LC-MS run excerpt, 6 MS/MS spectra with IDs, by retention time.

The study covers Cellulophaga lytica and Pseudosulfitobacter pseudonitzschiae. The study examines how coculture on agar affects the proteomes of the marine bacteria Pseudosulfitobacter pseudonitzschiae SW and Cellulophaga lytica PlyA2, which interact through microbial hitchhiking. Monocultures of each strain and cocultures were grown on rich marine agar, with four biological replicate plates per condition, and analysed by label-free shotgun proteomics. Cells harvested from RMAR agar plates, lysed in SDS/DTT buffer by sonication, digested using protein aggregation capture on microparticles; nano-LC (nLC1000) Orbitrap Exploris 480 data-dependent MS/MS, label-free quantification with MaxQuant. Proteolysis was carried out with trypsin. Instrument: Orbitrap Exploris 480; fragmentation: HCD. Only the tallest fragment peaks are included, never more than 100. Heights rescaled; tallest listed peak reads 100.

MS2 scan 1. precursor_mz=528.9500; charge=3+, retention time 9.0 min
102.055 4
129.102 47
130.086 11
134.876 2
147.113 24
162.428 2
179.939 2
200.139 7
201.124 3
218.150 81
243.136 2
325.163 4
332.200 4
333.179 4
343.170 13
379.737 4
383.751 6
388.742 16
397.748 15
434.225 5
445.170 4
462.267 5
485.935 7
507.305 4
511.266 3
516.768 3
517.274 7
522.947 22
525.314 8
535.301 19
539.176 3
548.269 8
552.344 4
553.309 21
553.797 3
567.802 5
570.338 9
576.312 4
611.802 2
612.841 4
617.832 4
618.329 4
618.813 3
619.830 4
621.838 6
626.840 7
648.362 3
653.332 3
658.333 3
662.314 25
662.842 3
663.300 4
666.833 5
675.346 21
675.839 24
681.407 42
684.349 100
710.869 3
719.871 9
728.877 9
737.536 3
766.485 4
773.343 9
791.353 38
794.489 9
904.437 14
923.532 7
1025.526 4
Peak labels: 147.11 -> y1; 218.15 -> y2; 333.18 -> y3; 434.23 -> y4; 548.27 -> y5; 662.31 -> y6; 791.35 -> y7; 904.44 -> y8; 516.77 -> y9²⁺; 621.84 -> y11²⁺; 485.94 -> y13³⁺; 343.17 -> b3; 553.31 -> b5; 681.41 -> b6; 794.49 -> b7; 397.75 -> b7²⁺; 923.53 -> b8; 462.27 -> b8²⁺; 576.31 -> b10²⁺; 626.84 -> b11²⁺; 684.35 -> b12²⁺; 719.87 -> b13²⁺; 129.10 -> y1-H2O; 130.09 -> y1-NH3; 200.14 -> y2-H2O; 201.12 -> y2-NH3; 773.34 -> y7-H2O; 325.16 -> b3-H2O; 535.30 -> b5-H2O; 332.20 -> b6-H2O²⁺; 388.74 -> b7-H2O²⁺; 567.80 -> b10-NH3²⁺; 617.83 -> b11-H2O²⁺; 618.33 -> b11-NH3²⁺; 675.35 -> b12-H2O²⁺; 675.84 -> b12-NH3²⁺; 710.87 -> b13-H2O²⁺; 102.06 -> a1; 525.31 -> a5; 522.95 -> prec-H2O³⁺; 243.14 -> int(IE); 445.17 -> int(NNTD)
Peptide: EGRPIKIENNTDAK (prob. 99%)
Protein: 4Fe-4S ferredoxin iron-sulfur binding domain-containing protein (Celly_1857, F0RCI3)

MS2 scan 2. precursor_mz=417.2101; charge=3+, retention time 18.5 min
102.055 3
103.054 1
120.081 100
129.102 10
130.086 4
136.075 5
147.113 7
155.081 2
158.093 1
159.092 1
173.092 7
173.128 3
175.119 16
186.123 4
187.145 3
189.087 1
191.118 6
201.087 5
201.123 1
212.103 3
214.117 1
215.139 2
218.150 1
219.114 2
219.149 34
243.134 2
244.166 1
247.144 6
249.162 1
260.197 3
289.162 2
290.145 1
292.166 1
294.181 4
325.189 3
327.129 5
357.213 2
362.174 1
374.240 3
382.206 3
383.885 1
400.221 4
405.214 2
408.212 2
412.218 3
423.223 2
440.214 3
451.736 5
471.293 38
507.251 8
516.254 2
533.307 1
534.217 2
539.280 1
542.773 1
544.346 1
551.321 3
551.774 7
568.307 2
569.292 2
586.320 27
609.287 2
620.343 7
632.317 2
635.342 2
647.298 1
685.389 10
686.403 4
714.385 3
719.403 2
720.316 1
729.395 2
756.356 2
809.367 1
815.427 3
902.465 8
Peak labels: 147.11 -> y1; 294.18 -> y2; 423.22 -> y3; 551.32 -> y4; 714.39 -> y5; 815.43 -> y6; 408.21 -> y6²⁺; 902.47 -> y7; 451.74 -> y7²⁺; 516.25 -> y8²⁺; 551.77 -> y9²⁺; 219.11 -> b2; 129.10 -> y1-H2O; 130.09 -> y1-NH3; 405.21 -> y3-H2O; 533.31 -> y4-H2O; 507.25 -> y8-H2O²⁺; 542.77 -> y9-H2O²⁺; 809.37 -> b7-H2O; 191.12 -> a2; 173.09 -> int(AE-CO); 189.09 -> int(ST); 201.09 -> int(AE); 292.17 -> int(YK); 102.06 -> E immonium; 120.08 -> F immonium; 136.08 -> Y immonium
Peptide: FAESTYKEFK (prob. 99%)
Protein: Carboxyl-terminal protease (Celly_1596, F0RA76)
Likely also present: FVDPNIK, charge 2, m/z 416.73; its peaks: 247.14 -> b2; 260.20 -> y2; 362.17 -> b3; 374.24 -> y3; 471.29 -> y4; 586.32 -> y5; 685.39 -> y6

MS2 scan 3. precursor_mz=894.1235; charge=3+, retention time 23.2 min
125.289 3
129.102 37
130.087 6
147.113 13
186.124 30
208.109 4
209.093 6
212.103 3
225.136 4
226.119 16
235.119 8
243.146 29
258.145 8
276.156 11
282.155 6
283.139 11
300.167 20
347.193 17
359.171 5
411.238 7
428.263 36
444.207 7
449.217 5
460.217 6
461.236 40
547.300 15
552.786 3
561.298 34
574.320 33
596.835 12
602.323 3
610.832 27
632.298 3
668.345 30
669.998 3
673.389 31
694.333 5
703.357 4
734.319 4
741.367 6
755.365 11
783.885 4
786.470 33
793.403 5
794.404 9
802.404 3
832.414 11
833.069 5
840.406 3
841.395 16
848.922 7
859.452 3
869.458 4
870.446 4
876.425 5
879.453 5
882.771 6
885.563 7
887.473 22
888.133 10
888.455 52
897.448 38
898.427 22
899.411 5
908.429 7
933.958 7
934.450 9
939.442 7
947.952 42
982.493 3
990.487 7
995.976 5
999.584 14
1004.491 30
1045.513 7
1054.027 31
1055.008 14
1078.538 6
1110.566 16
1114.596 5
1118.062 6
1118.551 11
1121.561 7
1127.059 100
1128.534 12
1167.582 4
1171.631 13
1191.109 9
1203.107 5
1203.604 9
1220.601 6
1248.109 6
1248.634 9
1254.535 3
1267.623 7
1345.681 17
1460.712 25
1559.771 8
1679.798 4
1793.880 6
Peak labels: 147.11 -> y1; 276.16 -> y2; 347.19 -> y3; 461.24 -> y4; 574.32 -> y5; 673.39 -> y6; 786.47 -> y7; 999.58 -> y9; 1171.63 -> y11; 1345.68 -> y12; 1460.71 -> y13; 1559.77 -> y14; 848.92 -> y15²⁺; 1793.88 -> y16; 897.45 -> y16²⁺; 1078.54 -> y19²⁺; 1127.06 -> y20²⁺; 1191.11 -> y21²⁺; 794.40 -> y21³⁺; 1248.11 -> y22²⁺; 832.41 -> y22³⁺; 186.12 -> b2; 300.17 -> b3; 428.26 -> b4; 887.47 -> b8; 561.30 -> b10²⁺; 610.83 -> b11²⁺; 668.35 -> b12²⁺; 755.37 -> b13²⁺; 783.89 -> b14²⁺; 841.40 -> b15²⁺; 947.95 -> b17²⁺; 1004.49 -> b18²⁺; 1054.03 -> b19²⁺; 1110.57 -> b20²⁺; 1167.58 -> b21²⁺; 1203.11 -> b22²⁺; 1267.62 -> b23²⁺; 129.10 -> y1-H2O; 130.09 -> y1-NH3; 258.15 -> y2-H2O; 444.21 -> y4-NH3; 1679.80 -> y15-NH3; 840.41 -> y15-NH3²⁺; 1118.06 -> y20-H2O²⁺; 1118.55 -> y20-NH3²⁺; 282.16 -> b3-H2O; 283.14 -> b3-NH3; 411.24 -> b4-NH3; 869.46 -> b8-H2O; 870.45 -> b8-NH3; 552.79 -> b10-NH3²⁺; 602.32 -> b11-NH3²⁺; 939.44 -> b17-NH3²⁺; 995.98 -> b18-NH3²⁺; 1045.51 -> b19-NH3²⁺; 888.46 -> prec-NH3³⁺; 212.10 -> int(PN); 235.12 -> int(PH); 243.15 -> int(KN); 359.17 -> int(PNF); 449.22 -> int(PHVD); 460.22 -> int(PNFT); 694.33 -> int(PNFTPH); 1203.60 -> b22²⁺ iso1
Peptide: GKNKPNFTPHVDC[+71.0371]GDNVIVINAEK (prob. 90%)
Protein: Large ribosomal subunit protein uL13 (rplM, F0RC30)

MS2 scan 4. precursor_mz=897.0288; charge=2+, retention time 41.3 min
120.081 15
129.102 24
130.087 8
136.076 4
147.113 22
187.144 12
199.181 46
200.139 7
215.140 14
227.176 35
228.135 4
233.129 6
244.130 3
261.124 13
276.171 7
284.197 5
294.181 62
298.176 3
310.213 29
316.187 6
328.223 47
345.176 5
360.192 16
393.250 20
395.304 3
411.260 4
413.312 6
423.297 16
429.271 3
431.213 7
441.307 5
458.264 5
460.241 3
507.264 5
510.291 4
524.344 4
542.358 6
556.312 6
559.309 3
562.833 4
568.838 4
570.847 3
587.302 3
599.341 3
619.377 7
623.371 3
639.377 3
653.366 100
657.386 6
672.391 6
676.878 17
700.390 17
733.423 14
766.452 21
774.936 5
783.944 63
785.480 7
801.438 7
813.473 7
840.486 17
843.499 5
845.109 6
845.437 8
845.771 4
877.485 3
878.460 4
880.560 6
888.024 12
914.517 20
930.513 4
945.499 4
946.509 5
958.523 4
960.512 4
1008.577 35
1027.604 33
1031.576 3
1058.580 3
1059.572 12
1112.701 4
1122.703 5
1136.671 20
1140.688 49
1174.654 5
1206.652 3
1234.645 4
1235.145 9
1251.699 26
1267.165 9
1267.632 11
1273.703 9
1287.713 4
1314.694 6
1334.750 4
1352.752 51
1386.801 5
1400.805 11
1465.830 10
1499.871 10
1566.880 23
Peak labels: 147.11 -> y1; 294.18 -> y2; 393.25 -> y3; 556.31 -> y4; 653.37 -> y5; 766.45 -> y6; 1008.58 -> y8; 1136.67 -> y9; 568.84 -> y9²⁺; 1251.70 -> y10; 1352.75 -> y11; 676.88 -> y11²⁺; 1465.83 -> y12; 733.42 -> y12²⁺; 1566.88 -> y13; 783.94 -> y13²⁺; 840.49 -> y14²⁺; 227.18 -> b2; 328.22 -> b3; 441.31 -> b4; 542.36 -> b5; 657.39 -> b6; 785.48 -> b7; 1027.60 -> b9; 1140.69 -> b10; 570.85 -> b10²⁺; 619.38 -> b11²⁺; 1400.81 -> b12; 1499.87 -> b13; 129.10 -> y1-H2O; 130.09 -> y1-NH3; 276.17 -> y2-H2O; 877.49 -> y7-H2O; 878.46 -> y7-NH3; 774.94 -> y13-H2O²⁺; 310.21 -> b3-H2O; 423.30 -> b4-H2O; 524.34 -> b5-H2O; 639.38 -> b6-H2O; 199.18 -> a2; 413.31 -> a4; 1112.70 -> a10; 888.02 -> prec-H2O²⁺; 187.14 -> int(IT-CO); 215.14 -> int(IT); 233.13 -> int(PY-CO); 244.13 -> int(DK); 261.12 -> int(PY); 298.18 -> int(TIT-H2O); 316.19 -> int(TIT); 345.18 -> int(TDK); 360.19 -> int(PYV); 429.27 -> int(ITIT); 431.21 -> int(TITD); 458.26 -> int(ITDK); 507.26 -> int(PYVF); 120.08 -> F immonium; 136.08 -> Y immonium
Peptide: IITITDKLEIPYVFK (prob. 99%)
Protein: 3-deoxy-8-phosphooctulonate synthase (Celly_2269, F0RG98)

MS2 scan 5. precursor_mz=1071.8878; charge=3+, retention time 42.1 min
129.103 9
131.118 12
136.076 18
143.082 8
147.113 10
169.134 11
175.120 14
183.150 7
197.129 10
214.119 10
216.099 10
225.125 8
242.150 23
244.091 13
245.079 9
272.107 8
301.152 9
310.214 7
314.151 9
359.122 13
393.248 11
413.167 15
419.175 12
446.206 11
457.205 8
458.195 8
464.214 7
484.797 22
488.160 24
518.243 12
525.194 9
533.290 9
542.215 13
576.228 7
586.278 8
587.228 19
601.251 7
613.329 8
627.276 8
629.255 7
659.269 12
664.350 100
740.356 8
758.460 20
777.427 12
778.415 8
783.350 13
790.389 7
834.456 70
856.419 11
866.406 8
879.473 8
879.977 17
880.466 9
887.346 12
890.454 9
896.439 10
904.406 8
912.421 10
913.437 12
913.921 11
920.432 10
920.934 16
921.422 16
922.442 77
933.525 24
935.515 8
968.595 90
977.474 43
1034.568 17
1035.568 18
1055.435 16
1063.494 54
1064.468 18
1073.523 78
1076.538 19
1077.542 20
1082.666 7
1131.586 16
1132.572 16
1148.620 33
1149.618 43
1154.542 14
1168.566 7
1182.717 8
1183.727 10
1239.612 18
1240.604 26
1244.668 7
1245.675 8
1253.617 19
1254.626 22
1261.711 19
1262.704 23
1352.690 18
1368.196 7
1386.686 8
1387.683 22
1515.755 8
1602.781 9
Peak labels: 147.11 -> y1; 393.25 -> y3; 197.13 -> y3²⁺; 664.35 -> y5; 777.43 -> y6; 834.46 -> y7; 933.53 -> y8; 1034.57 -> y9; 1148.62 -> y10; 1261.71 -> y11; 143.08 -> b2; 214.12 -> b3; 301.15 -> b4; 464.21 -> b5; 627.28 -> b6; 740.36 -> b7; 1154.54 -> b11; 1253.62 -> b12; 1352.69 -> b13; 920.43 -> b17²⁺; 129.10 -> y1-H2O; 1131.59 -> y10-NH3; 1244.67 -> y11-NH3; 446.21 -> b5-H2O; 359.12 -> int(NED); 419.18 -> int(PC[+71.0371]F); 488.16 -> int(NEDE); 518.24 -> int(PC[+71.0371]FV); 136.08 -> Y immonium; 920.93 -> b17²⁺ iso1; 1035.57 -> y9 iso1; 1149.62 -> y10 iso1; 1245.68 -> y11-NH3 iso1; 1254.63 -> b12 iso1; 1262.70 -> y11 iso1
Peptide: AAASYYLNKGDVVNEDEIINTVGLPC[+71.0371]FVK (prob. 90%)
Protein: D-alanine--D-alanine ligase (ddl, F0RAK7)

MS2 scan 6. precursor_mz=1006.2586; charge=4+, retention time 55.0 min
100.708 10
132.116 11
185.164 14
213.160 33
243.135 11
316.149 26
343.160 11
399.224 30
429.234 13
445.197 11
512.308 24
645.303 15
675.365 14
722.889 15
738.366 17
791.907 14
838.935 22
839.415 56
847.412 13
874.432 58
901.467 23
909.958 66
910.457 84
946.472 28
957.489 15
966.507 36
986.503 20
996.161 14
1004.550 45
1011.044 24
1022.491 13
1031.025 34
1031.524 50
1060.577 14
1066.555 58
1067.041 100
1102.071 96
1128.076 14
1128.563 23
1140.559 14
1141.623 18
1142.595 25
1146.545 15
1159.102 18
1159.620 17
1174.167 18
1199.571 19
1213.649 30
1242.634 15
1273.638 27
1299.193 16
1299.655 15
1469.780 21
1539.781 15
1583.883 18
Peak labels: 1004.55 -> y9; 1141.62 -> y10; 722.89 -> y13²⁺; 838.94 -> y15²⁺; 874.43 -> y16²⁺; 909.96 -> y17²⁺; 966.51 -> y18²⁺; 1031.03 -> y19²⁺; 1066.56 -> y20²⁺; 1102.07 -> y21²⁺; 213.16 -> b2; 399.22 -> b4; 512.31 -> b5; 675.37 -> b6; 847.41 -> b8; 946.47 -> b9; 957.49 -> y18-H2O²⁺; 185.16 -> a2; 243.14 -> int(IE); 343.16 -> int(LDN); 445.20 -> int(SELD); 910.46 -> y17²⁺ iso1; 1031.52 -> y19²⁺ iso1
Peptide: VIEGLYDGVTTSELDNLAAEIAATMTTTHPDYAKLAAR (prob. 90%)
Protein: Ribonucleoside-diphosphate reductase (Celly_1670, F0RAT8)